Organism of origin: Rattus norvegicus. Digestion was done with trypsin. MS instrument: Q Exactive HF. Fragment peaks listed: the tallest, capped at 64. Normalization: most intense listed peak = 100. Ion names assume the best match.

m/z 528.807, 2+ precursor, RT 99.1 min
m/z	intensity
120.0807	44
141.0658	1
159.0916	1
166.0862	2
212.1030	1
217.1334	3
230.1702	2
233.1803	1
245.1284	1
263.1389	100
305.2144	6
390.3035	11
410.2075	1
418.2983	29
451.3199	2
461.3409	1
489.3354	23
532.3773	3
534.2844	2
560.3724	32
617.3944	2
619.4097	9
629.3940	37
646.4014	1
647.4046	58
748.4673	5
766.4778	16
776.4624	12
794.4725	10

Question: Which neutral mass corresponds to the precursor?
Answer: 1055.599 Da = 2 × (m/z − 1.00728).

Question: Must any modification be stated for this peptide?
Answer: Reportable modification: yes; a TMTpro tag on the N-terminus.

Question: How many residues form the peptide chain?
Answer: Its length is 7 residues.

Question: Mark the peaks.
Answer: [(120.0807, "imm F"), (166.0862, "y1"), (245.1284, "y2-H2O"), (263.1389, "y2"), (305.2144, "whole tag"), (390.3035, "a1"), (410.2075, "y3"), (418.2983, "b1"), (461.3409, "a2"), (489.3354, "b2"), (532.3773, "a3"), (560.3724, "b3"), (619.4097, "a4"), (629.3940, "b4-H2O"), (647.4046, "b4"), (766.4778, "a5"), (776.4624, "b5-H2O"), (794.4725, "b5")]

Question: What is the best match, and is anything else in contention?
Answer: [TMTpro]-IAASFPF
How sure: 99%
Next best: none

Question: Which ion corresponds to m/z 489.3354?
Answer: m/z 489.3354 is due to b2, that is, the first 2 residues (IA), charge 1+.

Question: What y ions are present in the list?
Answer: y1, y2 and y3.

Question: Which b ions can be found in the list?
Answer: b1, b2, b3, b4 and b5.

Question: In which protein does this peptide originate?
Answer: RAS guanyl-releasing protein 1 (Rasgrp1, Q9R1K8), residues 498 to 504.